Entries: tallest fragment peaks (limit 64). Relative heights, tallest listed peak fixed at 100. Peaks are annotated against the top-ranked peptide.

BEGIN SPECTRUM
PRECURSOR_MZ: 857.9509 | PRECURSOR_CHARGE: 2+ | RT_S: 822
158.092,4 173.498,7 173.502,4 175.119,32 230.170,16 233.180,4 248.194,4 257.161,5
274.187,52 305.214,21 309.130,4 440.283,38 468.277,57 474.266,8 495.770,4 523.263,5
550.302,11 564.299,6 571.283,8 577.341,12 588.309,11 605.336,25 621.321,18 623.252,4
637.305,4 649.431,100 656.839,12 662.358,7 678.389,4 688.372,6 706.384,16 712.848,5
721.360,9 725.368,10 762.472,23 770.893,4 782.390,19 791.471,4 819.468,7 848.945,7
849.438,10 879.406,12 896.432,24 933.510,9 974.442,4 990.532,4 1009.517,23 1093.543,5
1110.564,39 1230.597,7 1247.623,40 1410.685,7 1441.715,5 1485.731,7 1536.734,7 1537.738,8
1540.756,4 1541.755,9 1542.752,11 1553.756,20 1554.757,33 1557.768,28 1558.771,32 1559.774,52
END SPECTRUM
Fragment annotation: 175.12 -> y1 +R | 274.19 -> y2 +V | 474.27 -> y4 +AE | 588.31 -> y5 +N | 725.37 -> y6 +H | 782.39 -> y7 +G | 896.43 -> y8 +N | 1009.52 -> y9 +I | 1110.56 -> y10 +T | 1247.62 -> y11 +H | 468.28 -> b1 +(tmtpro)-Y | 605.34 -> b2 +H | 706.38 -> b3 +T | 819.47 -> b4 +I | 933.51 -> b5 +N | 990.53 -> b6 +G | 495.77 -> b6++ | 564.30 -> b7++ +H | 621.32 -> b8++ +N | 656.84 -> b9++ +A | 1441.72 -> b10 +E | 721.36 -> b10++ | 770.89 -> b11++ +V | 158.09 -> y1-NH3 | 257.16 -> y2-NH3 | 571.28 -> y5-NH3 | 879.41 -> y8-NH3 | 1093.54 -> y10-NH3 | 1230.60 -> y11-NH3 | 688.37 -> b3-H2O | 712.85 -> b10-NH3++ | 440.28 -> a1 | 577.34 -> a2 | 678.39 -> a3 | 791.47 -> a4 | 848.95 -> precursor-H2O++ | 849.44 -> precursor-NH3++ | 309.13 -> int(NGH) | 305.21 -> cleaved tag
Top candidate: (tmtpro)-YHTINGHNAEVR [near certain, 99%]
Modifications: a TMTpro tag on the N-terminus | Matched intensity: 59% | Neutral mass: 1713.887 Da | Order not shown by the fragments: none

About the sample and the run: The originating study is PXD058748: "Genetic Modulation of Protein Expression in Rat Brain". Taxonomy: Rattus norvegicus. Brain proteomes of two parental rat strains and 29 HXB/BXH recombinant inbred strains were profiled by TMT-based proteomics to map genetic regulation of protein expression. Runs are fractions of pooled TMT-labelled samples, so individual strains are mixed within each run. Sample conditions: material: whole brain. Digest: trypsin. Instrument used: Orbitrap Fusion. Fragmentation used: HCD.